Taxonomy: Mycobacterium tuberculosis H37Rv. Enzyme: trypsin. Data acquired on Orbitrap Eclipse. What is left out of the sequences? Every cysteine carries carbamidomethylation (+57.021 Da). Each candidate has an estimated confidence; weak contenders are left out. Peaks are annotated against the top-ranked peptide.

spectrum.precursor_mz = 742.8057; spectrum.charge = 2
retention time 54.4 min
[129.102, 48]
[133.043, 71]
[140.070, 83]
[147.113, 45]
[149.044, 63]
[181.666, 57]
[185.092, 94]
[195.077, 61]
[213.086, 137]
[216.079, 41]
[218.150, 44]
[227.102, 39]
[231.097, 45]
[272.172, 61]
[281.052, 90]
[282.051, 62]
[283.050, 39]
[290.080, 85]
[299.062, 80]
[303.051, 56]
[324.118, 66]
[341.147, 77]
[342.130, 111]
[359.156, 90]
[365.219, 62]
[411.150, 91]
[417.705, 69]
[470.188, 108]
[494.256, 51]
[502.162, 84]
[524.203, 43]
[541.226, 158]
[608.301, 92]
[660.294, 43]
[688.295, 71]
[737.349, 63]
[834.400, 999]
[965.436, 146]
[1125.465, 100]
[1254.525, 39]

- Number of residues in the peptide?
  It contains 12 residues.

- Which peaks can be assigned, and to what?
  [(147.113, "y1 +K"), (365.219, "y3 +AF"), (494.256, "y4 +E"), (608.301, "y5 +N"), (737.349, "y6 +E"), (834.400, "y7 +P"), (417.705, "y7++"), (965.436, "y8 +M"), (1125.465, "y9 +C"), (1254.525, "y10 +E"), (231.097, "b2 +ET"), (129.102, "y1-H2O"), (213.086, "b2-H2O"), (342.130, "b3-H2O"), (502.162, "b4-H2O"), (227.102, "PE internal"), (290.080, "EC internal"), (341.147, "PEN internal"), (470.188, "PENE internal"), (541.226, "PENEA internal"), (688.295, "PENEAF internal"), (133.043, "imm(C(cam))")]

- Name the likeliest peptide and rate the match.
  ETECMPENEAFK (firm, 99%)

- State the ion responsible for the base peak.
  m/z 834.400: y7, the last 7 residues (PENEAFK), charge 1+.